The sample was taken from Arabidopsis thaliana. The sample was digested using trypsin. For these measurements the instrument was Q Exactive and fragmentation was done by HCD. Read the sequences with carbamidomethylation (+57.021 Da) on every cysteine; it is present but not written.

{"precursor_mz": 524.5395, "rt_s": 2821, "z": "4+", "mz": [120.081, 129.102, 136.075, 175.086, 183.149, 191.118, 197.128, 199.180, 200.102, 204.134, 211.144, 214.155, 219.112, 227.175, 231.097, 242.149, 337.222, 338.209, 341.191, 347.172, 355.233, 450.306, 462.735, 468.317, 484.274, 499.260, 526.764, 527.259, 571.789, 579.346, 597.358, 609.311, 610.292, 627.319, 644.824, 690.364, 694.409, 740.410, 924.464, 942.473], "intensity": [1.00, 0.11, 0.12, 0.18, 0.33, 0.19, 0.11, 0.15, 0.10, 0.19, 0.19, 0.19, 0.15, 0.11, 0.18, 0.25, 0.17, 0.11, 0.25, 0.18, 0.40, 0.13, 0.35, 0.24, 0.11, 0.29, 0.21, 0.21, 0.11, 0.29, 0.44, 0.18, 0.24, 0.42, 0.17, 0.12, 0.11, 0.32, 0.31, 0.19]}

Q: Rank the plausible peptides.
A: QILIEPIFAQW(+15.99)IQSAHGK [fairly confident]

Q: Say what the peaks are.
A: Imm-F (120.081); y1-H2O (129.102); PI-CO internal (183.149); FA-CO internal (191.118); IL-CO internal (199.180); AQ internal (200.102); y2 (204.134); PI internal (211.144); a2 (214.155); FA internal (219.112); IL internal (227.175); b2 (242.149); b3-H2O (337.222); b3-NH3 (338.209); y3 (341.191); FAQ internal (347.172); b3 (355.233); b4-H2O (450.306); y8-H2O(2+) (462.735); b4 (468.317); y5 (499.260); y9-H2O(2+) (526.764); y9-NH3(2+) (527.259); b5-H2O (579.346); b5 (597.358); y6-H2O (609.311); y6-NH3 (610.292); y6 (627.319); y11(2+) (644.824); b6 (694.409); y7 (740.410); y8-H2O (924.464); y8 (942.473)

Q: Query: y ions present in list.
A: y2, y3, y5, y6, y7, y8 and y11.